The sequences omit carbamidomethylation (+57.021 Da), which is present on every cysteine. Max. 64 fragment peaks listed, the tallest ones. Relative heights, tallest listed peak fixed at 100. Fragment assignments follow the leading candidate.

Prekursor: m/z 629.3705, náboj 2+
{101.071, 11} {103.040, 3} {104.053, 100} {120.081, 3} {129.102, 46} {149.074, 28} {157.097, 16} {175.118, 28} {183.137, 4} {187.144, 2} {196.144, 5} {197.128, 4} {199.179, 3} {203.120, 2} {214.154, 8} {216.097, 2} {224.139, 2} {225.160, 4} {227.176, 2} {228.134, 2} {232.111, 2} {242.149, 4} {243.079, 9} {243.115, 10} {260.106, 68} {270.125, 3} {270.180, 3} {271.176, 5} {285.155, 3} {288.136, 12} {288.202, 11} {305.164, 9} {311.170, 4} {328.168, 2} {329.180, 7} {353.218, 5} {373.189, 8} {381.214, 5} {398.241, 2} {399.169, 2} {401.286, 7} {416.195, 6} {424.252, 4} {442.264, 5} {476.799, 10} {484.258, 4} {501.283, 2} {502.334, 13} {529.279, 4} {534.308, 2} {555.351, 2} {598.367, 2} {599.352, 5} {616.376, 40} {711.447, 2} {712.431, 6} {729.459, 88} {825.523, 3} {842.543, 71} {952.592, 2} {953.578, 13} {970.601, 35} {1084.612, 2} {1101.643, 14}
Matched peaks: 175.118 = y1 +R, 288.202 = y2 +I, 401.286 = y3 +I, 502.334 = y4 +T, 616.376 = y5 +N, 729.459 = y6 +L, 842.543 = y7 +I, 970.601 = y8 +Q, 1101.643 = y9 +M, 157.097 = b2 +GV, 288.136 = b3 +M, 416.195 = b4 +Q, 529.279 = b5 +I, 271.176 = y2-NH3, 598.367 = y5-H2O, 599.352 = y5-NH3, 711.447 = y6-H2O, 712.431 = y6-NH3, 825.523 = y7-NH3, 952.592 = y8-H2O, 953.578 = y8-NH3, 476.799 = y8-H2O++, 1084.612 = y9-NH3, 270.125 = b3-H2O, 399.169 = b4-NH3, 129.102 = a2, 501.283 = a5, 199.179 = internal-IL-CO, 214.154 = internal-QI-CO, 216.097 = internal-NT, 227.176 = internal-IL, 228.134 = internal-LN, 232.111 = internal-MQ-CO, 242.149 = internal-QI, 260.106 = internal-MQ, 311.170 = internal-LNT-H2O, 329.180 = internal-LNT, 373.189 = internal-MQI, 442.264 = internal-ILNT, 101.071 = Q immonium, 104.053 = M immonium
Peptide call: GVMQILNTIIR (confidence 0.99)
Molecular formula: C55H100N16O15S; Calculated mass: 1256.7275 Da; Precursor mass error: -0.8 ppm; Matched intensity: 85%; Cleavages seen: 9 of 10; Neutral mass: 1256.726 Da

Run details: Source species: Glycine max. The enzyme used for digestion was trypsin. MS used: Q Exactive HF.